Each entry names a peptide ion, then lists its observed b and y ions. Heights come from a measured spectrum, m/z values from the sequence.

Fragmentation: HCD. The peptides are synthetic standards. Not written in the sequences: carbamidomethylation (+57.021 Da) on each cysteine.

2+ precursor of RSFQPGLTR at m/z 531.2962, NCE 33
175.119 999 "y1+"
244.140 70 "b2+"
260.137 130 "b4++"
272.166 30 "y5++"
276.167 90 "y2+"
308.664 50 "b5++"
337.174 130 "b6++"
389.251 20 "y3+"
391.209 110 "b3+"
444.240 80 "b8++"
446.272 30 "y4+"
519.267 739 "b4+"
543.325 659 "y5+"
671.383 150 "y6+"
673.342 480 "b6+"
786.426 460 "b7+"
818.452 380 "y7+"
887.473 440 "b8+"
905.484 879 "y8+"

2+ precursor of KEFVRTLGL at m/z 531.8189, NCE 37
132.102 80 "y1+"
189.123 70 "y2+"
258.145 60 "b2+"
381.219 10 "b6++"
403.250 60 "y7++"
405.213 20 "b3+"
437.761 10 "b7++"
466.272 10 "b8++"
504.282 40 "b4+"
559.356 130 "y5+"
658.425 220 "y6+"
660.383 20 "b5+"
805.493 999 "y7+"
874.515 10 "b7+"
931.536 20 "b8+"
934.536 939 "y8+"

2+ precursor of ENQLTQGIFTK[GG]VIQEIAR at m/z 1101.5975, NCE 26
175.119 120 "y1+"
246.156 190 "y2+"
359.240 110 "y3+"
372.151 230 "b3+"
485.235 220 "b4+"
488.283 240 "y4+"
586.283 160 "b5+"
616.341 360 "y5+"
714.342 120 "b6+"
729.425 340 "y6+"
771.363 170 "b7+"
808.960 60 "y13++"
828.494 350 "y7+"
859.483 200 "y14++"
884.447 270 "b8+"
916.025 190 "y15++"
980.055 250 "y16++"
1031.516 70 "b9+"
1037.076 120 "y17++"
1070.632 240 "y8+"
1132.563 70 "b10+"
1171.679 400 "y9+"
1318.748 999 "y10+"
1374.701 80 "b11+"
1431.832 150 "y11+"
1473.770 110 "b12+"
1488.853 699 "y12+"
1586.854 80 "b13+"
1616.912 260 "y13+"
1717.960 230 "y14+"

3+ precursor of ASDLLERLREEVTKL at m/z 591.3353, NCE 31
159.076 160 "b2+"
274.103 300 "b3+"
387.187 100 "b4+"
572.346 290 "y9++"
629.314 10 "b6+"
636.867 659 "y10++"
693.409 999 "y11++"
749.951 420 "y12++"
807.465 799 "y13++"
850.981 340 "y14++"
874.499 20 "y7+"

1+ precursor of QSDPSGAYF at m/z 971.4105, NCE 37
166.086 143 "y1+"
216.098 999 "b2+"
329.150 963 "y2+"
331.125 892 "b3+"
400.187 357 "y3+"
428.178 999 "b4+"
515.210 321 "b5+"
572.231 107 "b6+"
641.293 321 "y6+"
643.268 285 "b7+"
806.332 36 "b8+"

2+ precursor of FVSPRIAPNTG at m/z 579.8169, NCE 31
177.087 450 "y2+"
247.144 779 "b2+"
291.130 30 "y3+"
334.176 170 "b3+"
386.229 60 "b7++"
388.183 340 "y4+"
413.233 10 "y8++"
434.756 60 "b8++"
459.220 30 "y5+"
491.777 40 "b9++"
542.301 50 "b10++"
587.330 40 "b5+"
700.414 50 "b6+"
728.405 20 "y7+"
771.451 589 "b7+"
825.458 280 "y8+"
868.504 10 "b8+"
912.490 999 "y9+"
982.547 400 "b9+"
1011.558 50 "y10+"

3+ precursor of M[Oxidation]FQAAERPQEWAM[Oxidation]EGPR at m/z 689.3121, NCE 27
295.111 240 "b2+"
329.193 70 "y3+"
423.170 270 "b3+"
425.697 20 "b7++"
431.697 10 "y7++"
458.236 20 "y4+"
494.207 60 "b4+"
565.244 20 "b5+"
602.774 20 "b10++"
605.271 30 "y5+"
608.774 40 "y10++"
676.308 60 "y6+"
686.825 100 "y11++"
751.346 220 "y12++"
786.865 490 "y13++"
822.383 999 "y14++"
850.388 10 "b7+"
862.388 40 "y7+"
886.413 839 "y15++"
959.947 140 "y16++"
991.430 10 "y8+"
1216.542 20 "y10+"

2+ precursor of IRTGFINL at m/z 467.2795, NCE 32
132.102 170 "y1+"
246.145 140 "y2+"
270.192 50 "b2+"
288.169 20 "b5++"
428.262 60 "b4+"
575.330 999 "b5+"
688.414 390 "b6+"
802.457 310 "b7+"
820.468 10 "y7+"

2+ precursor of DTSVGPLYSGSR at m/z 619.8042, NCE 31
175.119 30 "y1+"
217.082 100 "b2+"
304.114 60 "b3+"
319.172 20 "y3+"
390.206 120 "y7++"
406.204 100 "y4+"
418.717 70 "y8++"
460.204 20 "b5+"
569.268 140 "y5+"
682.352 40 "y6+"
779.405 430 "y7+"
836.426 999 "y8+"
935.495 120 "y9+"
1022.527 110 "y10+"

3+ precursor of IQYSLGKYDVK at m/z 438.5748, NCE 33
147.113 539 "y1+"
242.150 220 "b2+"
246.181 999 "y2+"
355.198 30 "y6++"
361.208 80 "y3+"
405.213 20 "b3+"
411.740 80 "y7++"
455.256 120 "y8++"
524.271 180 "y4+"
536.787 120 "y9++"
600.817 30 "y10++"
652.366 60 "y5+"
709.388 360 "y6+"
822.472 140 "y7+"
909.504 240 "y8+"
1072.567 20 "y9+"

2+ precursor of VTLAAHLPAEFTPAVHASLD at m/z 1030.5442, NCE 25
201.123 20 "b2+"
314.207 20 "b3+"
385.245 40 "b4+"
456.282 40 "b5+"
542.257 350 "y5+"
593.341 420 "b6+"
626.340 20 "b12++"
641.325 60 "y6+"
706.425 999 "b7+"
734.378 20 "y14++"
802.907 80 "y15++"
809.415 200 "y8+"
828.449 260 "b16++"
838.426 60 "y16++"
863.967 340 "b17++"
873.944 50 "y17++"
907.483 230 "b18++"
910.463 50 "y9+"
930.486 40 "y18++"
964.025 180 "b19++"
981.010 20 "y19++"
1003.557 60 "b10+"
1057.531 40 "y10+"
1150.625 40 "b11+"
1186.574 30 "y11+"
1251.673 110 "b12+"
1257.611 20 "y12+"
1354.664 659 "y13+"
1419.763 30 "b14+"
1467.748 110 "y14+"
1518.832 120 "b15+"
1604.807 50 "y15+"

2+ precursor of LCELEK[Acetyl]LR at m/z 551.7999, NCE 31
175.119 90 "y1+"
274.122 270 "b2+"
288.203 70 "y2+"
403.165 160 "b3+"
458.309 150 "y3+"
495.258 160 "y7++"
516.249 10 "b4+"
587.351 340 "y4+"
700.435 500 "y5+"
829.478 999 "y6+"
989.508 270 "y7+"

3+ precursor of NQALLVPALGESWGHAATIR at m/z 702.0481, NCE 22
243.109 408 "b2+"
314.146 306 "b3+"
427.230 204 "b4+"
540.314 122 "b5+"
639.382 122 "b6+"
725.405 20 "y7+"
733.381 999 "y14++"
782.915 489 "y15++"
839.457 591 "y16++"
895.999 347 "y17++"
931.518 530 "y18++"
1465.755 41 "y14+"